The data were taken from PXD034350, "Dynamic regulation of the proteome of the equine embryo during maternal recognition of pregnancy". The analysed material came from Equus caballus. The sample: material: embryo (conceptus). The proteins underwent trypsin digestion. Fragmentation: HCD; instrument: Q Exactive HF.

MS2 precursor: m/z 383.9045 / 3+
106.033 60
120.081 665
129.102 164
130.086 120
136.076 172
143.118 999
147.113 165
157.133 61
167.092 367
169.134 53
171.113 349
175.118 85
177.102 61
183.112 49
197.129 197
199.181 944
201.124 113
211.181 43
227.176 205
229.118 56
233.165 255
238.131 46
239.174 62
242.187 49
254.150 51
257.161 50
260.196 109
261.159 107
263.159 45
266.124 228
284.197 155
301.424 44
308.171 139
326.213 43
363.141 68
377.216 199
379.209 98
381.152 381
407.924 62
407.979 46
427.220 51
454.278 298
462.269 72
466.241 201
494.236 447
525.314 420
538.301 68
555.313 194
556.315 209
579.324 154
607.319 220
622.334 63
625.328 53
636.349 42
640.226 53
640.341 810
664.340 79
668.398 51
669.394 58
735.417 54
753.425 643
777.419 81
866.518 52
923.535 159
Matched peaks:
129.102	y1-H2O
130.086	y1-NH3
147.113	y1
199.181	a2
227.176	b2
242.187	y2-H2O
260.196	y2
263.159	y4(2+)
284.197	b3
377.216	y6(2+)
379.209	internal AH(cam)L
381.152	internal DAH(cam)
454.278	y3
462.269	y8(2+)
494.236	internal LDAH(cam)
525.314	y4
622.334	y5-H2O
640.341	y5
735.417	y6-H2O
753.425	y6
866.518	y7
923.535	y8
Putative peptide: ILGLLDAH(cam)LK (0.90)
Modified residues: carbamidomethylation on H8
Monoisotopic mass: 1148.6917 Da
Precursor error: -0.1 ppm
Backbone bonds with an ion: 8 of 9
Precursor neutral mass: 1148.692 Da